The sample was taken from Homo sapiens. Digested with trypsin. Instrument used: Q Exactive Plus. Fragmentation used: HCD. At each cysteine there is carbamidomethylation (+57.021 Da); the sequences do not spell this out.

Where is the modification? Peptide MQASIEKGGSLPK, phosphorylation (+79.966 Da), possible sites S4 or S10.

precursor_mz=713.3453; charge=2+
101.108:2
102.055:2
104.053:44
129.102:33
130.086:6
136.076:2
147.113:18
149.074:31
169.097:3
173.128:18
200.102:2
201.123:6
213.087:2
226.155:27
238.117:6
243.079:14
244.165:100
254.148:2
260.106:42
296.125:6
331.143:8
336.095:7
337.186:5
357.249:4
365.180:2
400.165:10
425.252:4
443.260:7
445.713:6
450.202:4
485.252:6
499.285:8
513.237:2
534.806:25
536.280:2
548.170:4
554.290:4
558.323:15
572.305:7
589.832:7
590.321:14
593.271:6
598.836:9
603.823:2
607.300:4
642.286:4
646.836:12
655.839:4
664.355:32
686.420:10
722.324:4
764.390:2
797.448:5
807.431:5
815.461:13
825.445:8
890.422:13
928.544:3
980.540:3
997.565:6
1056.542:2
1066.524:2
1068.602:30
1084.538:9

What is seen for y6+ at 558.323, y7+ at 686.420 and y8+ at 815.461 fits S4 and does not fit S10. Site = S4; peptide = MQAS[Phospho]IEKGGSLPK.

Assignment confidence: 0.99
Identified fragments: 101.108 (imm(K)), 102.055 (imm(E)), 104.053 (imm(M)), 129.102 (y1-H2O+), 130.086 (y1-NH3+), 147.113 (y1+), 173.128 (SL-CO internal), 200.102 (QA internal), 201.123 (SL internal), 226.155 (y2-H2O+), 243.079 (b2-NH3+), 244.165 (y2+), 260.106 (b2+), 331.143 (b3+), 357.249 (y3+), 400.165 (b4-H3PO4+), 499.285 (y10-H3PO4++), 534.806 (y11-H3PO4++), 558.323 (y6+), 598.836 (y12-H3PO4++), 642.286 (b6-H3PO4+), 664.355 (parent-H3PO4++), 686.420 (y7+), 797.448 (y8-H2O+), 815.461 (y8+), 928.544 (y9+), 997.565 (y10-H3PO4+), 1068.602 (y11-H3PO4+), 1084.538 (b11-H3PO4+)